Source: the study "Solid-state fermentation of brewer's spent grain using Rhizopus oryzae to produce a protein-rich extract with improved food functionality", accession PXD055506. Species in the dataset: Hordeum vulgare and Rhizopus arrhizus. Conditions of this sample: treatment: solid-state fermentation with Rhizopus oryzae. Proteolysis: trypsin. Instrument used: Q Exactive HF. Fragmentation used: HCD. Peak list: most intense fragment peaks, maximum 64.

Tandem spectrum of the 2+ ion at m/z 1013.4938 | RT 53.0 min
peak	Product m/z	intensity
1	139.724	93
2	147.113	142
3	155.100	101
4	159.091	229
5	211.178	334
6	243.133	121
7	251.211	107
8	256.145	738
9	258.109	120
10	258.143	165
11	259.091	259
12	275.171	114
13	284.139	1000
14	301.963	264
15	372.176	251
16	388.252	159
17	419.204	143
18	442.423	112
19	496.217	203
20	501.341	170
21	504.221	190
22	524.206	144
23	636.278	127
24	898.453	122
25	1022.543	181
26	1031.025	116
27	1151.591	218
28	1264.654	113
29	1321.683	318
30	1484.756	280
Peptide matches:
  EEPWYGIEQEYTLLQK	0.99
Mass error: -0.0 ppm; Cleavages seen: 10 of 15; Protein's organism: Hordeum vulgare; Order taken from the database: P3-W4, Q9-T12
Annotated peaks: 1321.683 [y11] | 1484.756 [y12] | 259.091 [b2] | 159.091 [imm. W] | 1151.591 [y9] | 504.221 [internal PWYG] | 1022.543 [y8] | 501.341 [y4] | 258.143 [y2-NH3] | 388.252 [y3] | 524.206 [b4-H2O] | 147.113 [y1] | 275.171 [y2] | 1264.654 [y10]